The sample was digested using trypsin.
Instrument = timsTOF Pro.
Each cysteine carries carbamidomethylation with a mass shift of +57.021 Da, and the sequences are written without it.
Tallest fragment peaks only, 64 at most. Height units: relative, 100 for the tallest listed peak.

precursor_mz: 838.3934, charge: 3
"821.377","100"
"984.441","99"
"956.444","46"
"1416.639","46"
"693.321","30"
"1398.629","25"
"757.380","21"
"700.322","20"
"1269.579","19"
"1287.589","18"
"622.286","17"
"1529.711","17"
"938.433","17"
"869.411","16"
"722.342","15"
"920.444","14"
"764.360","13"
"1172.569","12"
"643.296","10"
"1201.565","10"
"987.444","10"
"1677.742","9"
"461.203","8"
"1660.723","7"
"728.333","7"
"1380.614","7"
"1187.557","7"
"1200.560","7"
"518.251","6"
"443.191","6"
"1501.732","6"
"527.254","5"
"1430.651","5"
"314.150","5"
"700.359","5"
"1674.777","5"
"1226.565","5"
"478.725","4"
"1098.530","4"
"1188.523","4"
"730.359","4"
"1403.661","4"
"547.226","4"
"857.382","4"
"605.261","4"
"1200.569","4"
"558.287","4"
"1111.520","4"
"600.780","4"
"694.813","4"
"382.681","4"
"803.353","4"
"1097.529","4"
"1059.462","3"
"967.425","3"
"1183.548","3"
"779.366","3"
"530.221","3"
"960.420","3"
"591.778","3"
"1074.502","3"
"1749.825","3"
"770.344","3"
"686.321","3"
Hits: {"VEEVHQFSPFSEIYGAAQM(ox)EAK": 0.99}
PTMs: oxidation on M19
Bonds covered: 12 of 21
Protein: Vitellogenin-like (LOC113039913, A0A6P6J7D4)
Residues: 238-259
Annotated peaks: y5 (622.29); y6 (693.32); y7 (764.36); y7++ (382.68); y8 (821.38); y9 (984.44); y10 (1097.53); y11 (1226.57); y14++ (779.37); b6 (722.34); b7 (869.41); b8 (956.44); b8++ (478.73); b9++ (527.25); b10 (1200.57); b10++ (600.78); b11 (1287.59); b12 (1416.64); b13 (1529.71); b15 (1749.83); y5-CH4SO (558.29); y5-NH3 (605.26); y7-CH4SO (700.36); y8-CH4SO (757.38); y9-CH4SO (920.44); y9-NH3 (967.43); b8-H2O (938.43); b9-H2O++ (518.25); b10-NH3 (1183.55); b10-H2O++ (591.78); b11-H2O (1269.58); b12-H2O (1398.63); b14-H2O (1674.78); a10 (1172.57); a13 (1501.73); int PFSE (461.20); y10 iso1 (1098.53)